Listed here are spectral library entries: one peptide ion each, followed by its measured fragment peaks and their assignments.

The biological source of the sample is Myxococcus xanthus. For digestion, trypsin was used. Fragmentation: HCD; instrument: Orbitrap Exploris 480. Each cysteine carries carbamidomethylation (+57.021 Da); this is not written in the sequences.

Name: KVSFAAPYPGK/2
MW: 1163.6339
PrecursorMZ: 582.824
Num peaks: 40
261.124 5 internal PY
283.177 9 y3-H2O
301.187 100 y3
306.147 4 internal SFA
315.203 4 b3
324.130 3
346.140 6
377.183 7 internal SFAA
418.227 3
464.257 4
482.201 3
502.262 32
520.211 3
533.309 4 b5
561.304 34 y5
565.244 4
573.815 4 precursor-H2O 2+
574.317 8
574.811 4
576.358 4
604.346 15 b6
615.346 17
632.340 14 y6
637.294 4
647.352 6
701.393 3 b7
703.377 15 y7
722.391 3
730.373 15
747.394 4
762.379 3
801.411 16
836.463 6 a8
850.447 9 y8
864.461 29 b8
930.453 14
937.478 70 y9
1017.487 10
1018.506 7
1036.545 21 y10
Posterior probability: 99%